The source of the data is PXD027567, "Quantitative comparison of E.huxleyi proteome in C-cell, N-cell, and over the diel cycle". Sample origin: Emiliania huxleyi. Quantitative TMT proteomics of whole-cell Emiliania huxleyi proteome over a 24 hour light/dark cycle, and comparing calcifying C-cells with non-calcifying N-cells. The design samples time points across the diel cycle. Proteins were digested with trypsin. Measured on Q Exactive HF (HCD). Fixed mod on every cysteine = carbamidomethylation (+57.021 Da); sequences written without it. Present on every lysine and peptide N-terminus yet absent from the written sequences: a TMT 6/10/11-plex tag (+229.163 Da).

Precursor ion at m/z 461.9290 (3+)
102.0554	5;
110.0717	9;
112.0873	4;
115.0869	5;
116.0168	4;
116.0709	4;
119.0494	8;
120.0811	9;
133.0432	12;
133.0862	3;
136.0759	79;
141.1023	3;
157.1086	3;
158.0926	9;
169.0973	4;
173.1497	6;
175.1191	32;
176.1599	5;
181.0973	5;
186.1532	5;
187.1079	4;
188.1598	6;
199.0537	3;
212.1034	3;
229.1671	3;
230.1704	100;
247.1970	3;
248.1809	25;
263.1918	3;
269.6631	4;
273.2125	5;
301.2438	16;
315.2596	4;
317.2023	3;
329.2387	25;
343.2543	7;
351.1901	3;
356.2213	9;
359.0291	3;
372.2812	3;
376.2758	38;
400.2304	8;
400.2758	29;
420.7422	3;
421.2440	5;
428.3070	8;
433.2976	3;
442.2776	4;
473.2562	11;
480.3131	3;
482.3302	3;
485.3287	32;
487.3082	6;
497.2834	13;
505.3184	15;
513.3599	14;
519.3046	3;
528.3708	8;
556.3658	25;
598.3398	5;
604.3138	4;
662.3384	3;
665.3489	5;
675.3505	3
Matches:
1. VVGAYCEK, probability 0.99
PTMs: only the fixed ones; Share of listed intensity explained: 53%; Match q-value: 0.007; Stretches of unproven order: none
Assigned peaks: {"102.06": "Imm-E", "133.04": "Imm-C(cam)", "136.08": "Imm-Y", "230.17": "intact tag", "301.24": "a_1", "329.24": "b_1", "376.28": "y_1", "428.31": "b_2", "485.33": "b_3", "487.31": "y_2-18", "505.32": "y_2", "528.37": "a_4", "556.37": "b_4", "665.35": "y_3"}